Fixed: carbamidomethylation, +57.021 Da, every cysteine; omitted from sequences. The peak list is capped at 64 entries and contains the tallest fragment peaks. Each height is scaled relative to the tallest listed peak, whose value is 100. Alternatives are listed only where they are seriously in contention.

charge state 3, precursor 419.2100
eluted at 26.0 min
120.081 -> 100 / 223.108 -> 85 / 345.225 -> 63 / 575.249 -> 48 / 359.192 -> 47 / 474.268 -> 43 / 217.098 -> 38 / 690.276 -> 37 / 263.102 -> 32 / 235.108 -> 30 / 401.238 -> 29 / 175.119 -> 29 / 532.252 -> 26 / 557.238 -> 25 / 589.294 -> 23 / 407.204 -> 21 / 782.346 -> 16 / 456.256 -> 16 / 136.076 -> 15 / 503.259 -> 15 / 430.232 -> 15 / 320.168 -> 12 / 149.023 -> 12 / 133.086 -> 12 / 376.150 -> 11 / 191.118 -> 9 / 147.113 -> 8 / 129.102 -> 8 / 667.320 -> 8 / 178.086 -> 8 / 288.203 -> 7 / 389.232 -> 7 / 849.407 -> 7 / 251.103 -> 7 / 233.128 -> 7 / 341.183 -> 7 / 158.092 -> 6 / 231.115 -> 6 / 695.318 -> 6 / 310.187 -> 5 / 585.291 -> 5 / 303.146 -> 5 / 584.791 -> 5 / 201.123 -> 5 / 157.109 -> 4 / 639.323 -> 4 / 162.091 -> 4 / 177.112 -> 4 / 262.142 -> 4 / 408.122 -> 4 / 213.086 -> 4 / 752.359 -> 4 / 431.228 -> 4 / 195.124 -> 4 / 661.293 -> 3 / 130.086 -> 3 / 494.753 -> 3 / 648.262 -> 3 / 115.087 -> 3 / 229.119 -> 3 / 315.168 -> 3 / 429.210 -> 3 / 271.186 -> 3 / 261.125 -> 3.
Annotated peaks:
* 175.119 = y1 +R
* 288.203 = y2 +L
* 345.225 = y3 +G
* 474.268 = y4 +E
* 589.294 = y5 +D
* 752.359 = y6 +Y
* 849.407 = y7 +P
* 503.259 = y8++ +R
* 584.791 = y9++ +Y
* 251.103 = b2 +SY
* 407.204 = b3 +R
* 667.320 = b5 +PY
* 782.346 = b6 +D
* 157.109 = y1-H2O
* 158.092 = y1-NH3
* 456.256 = y4-H2O
* 223.108 = a2
* 639.323 = a5
* 233.128 = int(PY-CO)
* 261.125 = int(PY)
* 376.150 = int(PYD)
* 532.252 = int(RPYD)
* 136.076 = imm(Y)
* 585.291 = y9++ isotope
First choice: SYRPYDEGLR
Probability correct: 90%
Next best: none
Molecular formula: C55H82N16O18 | Calculated mass: 1254.5993 Da | Mass error: +7.1 ppm | Explained intensity: 43% | Protein match: Lysosomal alpha-glucosidase (GAA, P10253) | Protein positions: 454-463 | Taxon: Homo sapiens | Neutral mass: 1254.608 Da | Stretches of unproven order: none

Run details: This one is from Homo sapiens. Fragmentation: HCD.